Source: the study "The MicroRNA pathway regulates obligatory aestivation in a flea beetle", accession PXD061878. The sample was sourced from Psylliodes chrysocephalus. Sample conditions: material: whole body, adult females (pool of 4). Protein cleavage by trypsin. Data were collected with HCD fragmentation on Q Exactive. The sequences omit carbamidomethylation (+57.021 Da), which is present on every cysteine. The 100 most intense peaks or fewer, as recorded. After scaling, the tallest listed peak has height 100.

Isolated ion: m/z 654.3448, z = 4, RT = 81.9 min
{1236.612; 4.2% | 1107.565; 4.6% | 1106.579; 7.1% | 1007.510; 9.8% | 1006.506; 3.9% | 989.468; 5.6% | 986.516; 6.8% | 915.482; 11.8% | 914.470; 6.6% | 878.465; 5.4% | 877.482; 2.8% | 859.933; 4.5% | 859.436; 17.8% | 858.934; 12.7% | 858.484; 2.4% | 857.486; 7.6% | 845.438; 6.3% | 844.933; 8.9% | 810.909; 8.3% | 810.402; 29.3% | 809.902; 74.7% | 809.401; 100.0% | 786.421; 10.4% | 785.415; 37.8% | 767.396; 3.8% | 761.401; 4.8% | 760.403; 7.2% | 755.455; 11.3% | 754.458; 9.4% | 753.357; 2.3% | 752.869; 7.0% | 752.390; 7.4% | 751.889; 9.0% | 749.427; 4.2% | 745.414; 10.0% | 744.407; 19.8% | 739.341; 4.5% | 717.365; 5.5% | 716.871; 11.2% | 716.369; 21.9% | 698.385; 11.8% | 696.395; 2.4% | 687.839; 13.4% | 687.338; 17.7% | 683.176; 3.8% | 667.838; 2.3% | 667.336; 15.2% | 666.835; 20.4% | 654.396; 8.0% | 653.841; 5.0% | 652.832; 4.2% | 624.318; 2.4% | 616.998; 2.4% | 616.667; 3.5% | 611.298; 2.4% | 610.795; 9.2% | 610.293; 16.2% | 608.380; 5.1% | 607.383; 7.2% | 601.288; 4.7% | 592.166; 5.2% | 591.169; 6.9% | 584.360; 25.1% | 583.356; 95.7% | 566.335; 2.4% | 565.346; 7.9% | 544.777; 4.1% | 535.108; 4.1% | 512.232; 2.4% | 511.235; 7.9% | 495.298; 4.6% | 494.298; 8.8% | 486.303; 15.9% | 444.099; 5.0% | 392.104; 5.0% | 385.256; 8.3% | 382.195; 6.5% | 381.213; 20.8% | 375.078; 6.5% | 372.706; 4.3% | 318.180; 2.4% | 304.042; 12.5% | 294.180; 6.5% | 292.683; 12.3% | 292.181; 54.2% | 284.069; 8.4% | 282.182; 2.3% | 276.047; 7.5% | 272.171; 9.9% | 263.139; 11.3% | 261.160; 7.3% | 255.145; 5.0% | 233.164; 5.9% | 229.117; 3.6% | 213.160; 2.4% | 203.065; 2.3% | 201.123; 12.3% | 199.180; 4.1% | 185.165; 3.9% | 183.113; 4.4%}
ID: IMHEIDELTHIVADVISDPTLPR
Confidence in the match: 99%
Molecular formula: C115H188N30O37S
Bond coverage: 16 of 22
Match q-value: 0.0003
Source protein: DNA-directed RNA polymerase subunit (PSYICH_LOCUS12313, A0A9P0D6L7)
Taxon: Psylliodes chrysocephalus
Measured neutral mass: 2613.350 Da
Assignments: 183.113 [int IS-H2O]; 185.165 [int IV-CO]; 201.123 [int IS]; 203.065 [int SD]; 213.160 [int IV]; 229.117 [int ID]; 255.145 [y2-NH3]; 272.171 [y2]; 292.181 [y5^2]; 292.683 [y5^2 M+1]; 382.195 [b3]; 385.256 [y3]; 486.303 [y4]; 511.235 [b4]; 565.346 [y5-H2O]; 566.335 [y5-NH3]; 583.356 [y5]; 584.360 [y5 M+1]; 601.288 [b10-H2O^2]; 610.293 [b10^2]; 610.795 [b10^2 M+1]; 611.298 [b10^2 M+2]; 624.318 [b5]; 666.835 [b11^2]; 667.336 [b11^2 M+1]; 667.838 [b11^2 M+2]; 698.385 [y6]; 716.369 [b12^2]; 716.871 [b12^2 M+1]; 739.341 [b6]; 751.889 [b13^2]; 752.390 [b13^2 M+1]; 785.415 [y7]; 786.421 [y7 M+1]; 809.401 [b14^2]; 809.902 [b14^2 M+1]; 810.402 [b14^2 M+2]; 810.909 [b14^2 M+3]; 858.934 [b15^2]; 859.436 [b15^2 M+1]; 859.933 [b15^2 M+2]; 915.482 [b16^2]; 1007.510 [b18-H2O^2]